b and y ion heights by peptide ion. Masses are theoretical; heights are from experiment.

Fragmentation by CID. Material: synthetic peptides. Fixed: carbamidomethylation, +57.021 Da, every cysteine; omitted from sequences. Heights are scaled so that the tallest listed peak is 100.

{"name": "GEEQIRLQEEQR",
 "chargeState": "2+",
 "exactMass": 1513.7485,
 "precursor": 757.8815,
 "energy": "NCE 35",
 "mzs": [303.1775,316.1139,401.7063,432.2201,444.1725,479.7569,536.2989,542.2751,557.2566,561.2627,600.3282,606.7964,664.8495,670.8257,689.3213,713.3577,729.3708,802.4053,826.4418,954.5003,1083.5430,1212.5854,1340.6440],
 "intensities": [20,3,1,22,3,2,5,2,4,11,39,2,100,2,12,18,2,29,5,14,38,36,19],
 "annotation": ["y(2)","b(3)","y(6)++","y(3)","b(4)","y(7)++","y(8)++","b(9)++","b(5)","y(4)","y(9)++","b(10)++","y(10)++","b(11)++","y(5)","b(6)","y(11)++","y(6)","b(7)","b(8)","b(9)","b(10)","b(11)"]}

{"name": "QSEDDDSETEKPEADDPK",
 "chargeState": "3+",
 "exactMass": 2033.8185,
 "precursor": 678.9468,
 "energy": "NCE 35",
 "mzs": [244.1656,359.1925,386.1796,450.2271,514.7484,545.2566,565.2722,575.1943,629.7935,632.7442,673.3095,730.8230,771.3519,788.3365,838.8239,845.8499,896.3374,910.3712,953.8873],
 "intensities": [100,8,12,19,8,4,38,8,19,4,12,65,35,62,4,62,81,23,8],
 "annotation": ["y(2)","y(3)","y(7)++","y(8)++","y(9)++","y(5)","y(10)++","b(5)","y(11)++","b(11)++","y(12)++","y(13)++","y(7)","y(14)++","b(15)++","y(15)++","b(16)++","y(16)++","y(17)++"]}

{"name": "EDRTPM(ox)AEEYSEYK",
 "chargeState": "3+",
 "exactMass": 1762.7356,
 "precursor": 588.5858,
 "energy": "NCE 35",
 "mzs": [201.0926,245.0768,310.1761,345.1607,373.6605,401.1779,409.1791,439.2187,473.7004,502.2256,509.7218,526.2507,538.2217,619.7534,631.7659,663.2693,682.2897,689.3141,746.3138,760.3403,809.3223,817.3509,818.3567,946.3935,947.3993,1018.4364,1165.4718],
 "intensities": [9,2,21,5,6,4,11,10,32,6,17,38,19,8,17,3,1,76,4,8,3,6,100,2,31,38,1],
 "annotation": ["b(3)++","b(2)","y(2)","y(5)++","b(6)++","b(3)","b(7)++","y(3)","b(8)++","b(4)","y(8)++","y(4)","b(9)++","b(10)++","y(10)++","b(11)++","y(11)++","y(5)","b(6)","y(12)++","b(13)++","b(7)","y(6)","b(8)","y(7)","y(8)","y(9)"]}

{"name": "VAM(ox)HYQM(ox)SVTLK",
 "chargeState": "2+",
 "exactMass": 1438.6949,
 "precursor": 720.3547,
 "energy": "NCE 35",
 "mzs": [361.2445,455.2071,547.3450,561.7842,590.7599,618.2704,635.3019,670.8205,694.3804,822.4390,985.5023,1079.4648,1122.5612,1180.5126,1293.5966],
 "intensities": [25,12,25,75,25,38,100,62,38,50,62,25,50,12,12],
 "annotation": ["y(3)","b(4)","y(5)","y(9)++","b(10)++","b(5)","y(10)++","y(11)++","y(6)","y(7)","y(8)","b(9)","y(9)","b(10)","b(11)"]}

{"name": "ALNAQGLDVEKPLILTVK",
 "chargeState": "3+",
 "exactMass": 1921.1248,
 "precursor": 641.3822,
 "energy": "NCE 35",
 "mzs": [299.1714,370.2085,498.2671,570.3735,627.8870,684.4291,712.9398,776.9691,783.5339,812.4876,869.5091],
 "intensities": [2,3,2,1,2,2,14,11,3,11,100],
 "annotation": ["b(3)","b(4)","b(5)","y(10)++","y(11)++","y(12)++","y(13)++","y(14)++","y(7)","y(15)++","y(16)++"]}

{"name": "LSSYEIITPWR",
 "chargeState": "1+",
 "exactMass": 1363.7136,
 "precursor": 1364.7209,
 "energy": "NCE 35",
 "mzs": [458.2510,559.2987,580.2613,672.3828,693.3454,785.4669,806.4294,907.4771,914.5094,1004.5299,1077.5728,1164.6047,1190.6093,1251.6368],
 "intensities": [16,9,6,6,9,100,4,8,6,1,11,25,2,5],
 "annotation": ["y(3)","y(4)","b(5)","y(5)","b(6)","y(6)","b(7)","b(8)","y(7)","b(9)","y(8)","y(9)","b(10)","y(10)"]}

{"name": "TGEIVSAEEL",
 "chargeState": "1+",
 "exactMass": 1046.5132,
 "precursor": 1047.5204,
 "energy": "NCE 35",
 "mzs": [401.2031,461.2242,500.2715,548.2562,587.3035,647.3246,658.3406,760.4087,787.3832,889.4513,916.4258,946.4728],
 "intensities": [4,1,14,7,3,10,13,6,39,2,100,2],
 "annotation": ["b(4)","y(4)","b(5)","y(5)","b(6)","y(6)","b(7)","y(7)","b(8)","y(8)","b(9)","y(9)"]}

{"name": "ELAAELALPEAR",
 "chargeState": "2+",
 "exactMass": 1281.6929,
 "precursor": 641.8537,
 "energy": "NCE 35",
 "mzs": [243.1339,246.1561,314.1711,385.2082,472.2514,514.2507,520.7904,585.3355,627.3348,656.3726,698.3719,769.4567,811.4560,898.4993,969.5364,1037.5514,1040.5735],
 "intensities": [1,4,3,4,100,7,1,45,18,35,31,20,57,12,6,1,5],
 "annotation": ["b(2)","y(2)","b(3)","b(4)","y(4)","b(5)","y(10)++","y(5)","b(6)","y(6)","b(7)","y(7)","b(8)","y(8)","y(9)","b(10)","y(10)"]}

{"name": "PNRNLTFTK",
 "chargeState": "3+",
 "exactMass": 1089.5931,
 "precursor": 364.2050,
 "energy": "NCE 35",
 "mzs": [147.1128,184.6057,198.1181,212.1030,241.6271,248.1605,298.1692,305.1840,348.6930,368.2041,395.2289,422.2272,440.2560,472.7511,482.2470,496.2766,497.2774,595.3311,609.3607,696.3787,843.4471],
 "intensities": [12,8,3,4,9,12,24,3,19,1,40,9,20,15,19,39,100,7,3,5,3],
 "annotation": ["y(1)","b(3)++","y(3)++","b(2)","b(4)++","y(2)","b(5)++","y(5)++","b(6)++","b(3)","y(3)","b(7)++","y(7)++","b(8)++","b(4)","y(4)","y(8)++","b(5)","y(5)","b(6)","b(7)"]}

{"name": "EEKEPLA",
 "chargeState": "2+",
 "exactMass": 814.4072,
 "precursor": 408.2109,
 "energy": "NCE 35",
 "mzs": [203.1390,259.0925,300.1918,343.6896,363.6871,387.1874,429.2344,557.3293,613.2828,726.3668],
 "intensities": [14,14,100,86,71,29,14,43,7,14],
 "annotation": ["y(2)","b(2)","y(3)","y(6)++","b(6)++","b(3)","y(4)","y(5)","b(5)","b(6)"]}

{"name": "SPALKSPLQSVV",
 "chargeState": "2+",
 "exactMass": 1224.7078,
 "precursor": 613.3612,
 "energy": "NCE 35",
 "mzs": [217.1547,256.1292,304.1867,341.2001,369.2133,432.2453,461.7715,497.3082,505.2875,521.3188,554.8217,569.8452,584.3402,642.3821,729.4141,794.4771,857.5091,922.5356,970.5931,1009.5677,1041.6302],
 "intensities": [1,6,2,3,10,2,8,12,19,1,100,1,8,5,9,7,10,14,2,7,2],
 "annotation": ["y(2)","b(3)","y(3)","b(7)++","b(4)","y(4)","b(9)++","b(5)","b(10)++","y(10)++","b(11)++","y(11)++","b(6)","y(6)","y(7)","b(8)","y(8)","b(9)","y(9)","b(10)","y(10)"]}

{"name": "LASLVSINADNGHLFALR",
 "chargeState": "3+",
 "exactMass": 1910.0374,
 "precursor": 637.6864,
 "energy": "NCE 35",
 "mzs": [185.1284,272.1605,385.2445,464.2616,484.3130,506.3085,521.7751,557.2936,571.3450,614.3151,619.3926,670.8571,684.4291,714.3731,763.9073,820.4493,863.9654,899.4839],
 "intensities": [1,3,3,4,11,1,2,3,14,21,2,19,2,100,63,11,79,5],
 "annotation": ["b(2)","b(3)","b(4)","y(8)++","b(5)","y(4)","y(9)++","y(10)++","b(6)","y(11)++","y(5)","y(12)++","b(7)","y(13)++","y(14)++","y(15)++","y(16)++","y(17)++"]}

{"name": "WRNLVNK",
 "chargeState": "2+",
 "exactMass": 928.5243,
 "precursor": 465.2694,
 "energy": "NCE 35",
 "mzs": [147.1128,261.1557,285.6610,343.1877,360.2242,372.2298,392.2166,457.2306,473.3082,570.3147,587.3511,669.3831,743.4523,783.4260],
 "intensities": [7,30,1,8,6,2,1,61,1,22,7,100,1,49],
 "annotation": ["y(1)","y(2)","b(4)++","b(2)","y(3)","y(6)++","b(6)++","b(3)","y(4)","b(4)","y(5)","b(5)","y(6)","b(6)"]}

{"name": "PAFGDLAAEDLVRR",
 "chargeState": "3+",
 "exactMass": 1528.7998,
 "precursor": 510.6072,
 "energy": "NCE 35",
 "mzs": [169.0972,175.1190,272.1899,316.1656,329.7034,465.2618,488.2140,521.8038,543.3726,579.3173,607.8280,672.3351,678.3513,681.3622,716.8808],
 "intensities": [8,1,4,2,2,3,3,17,3,6,19,2,2,100,41],
 "annotation": ["b(2)","y(1)","y(4)++","b(3)","y(5)++","y(8)++","b(5)","y(9)++","y(4)","y(10)++","y(11)++","b(7)","b(13)++","y(12)++","y(13)++"]}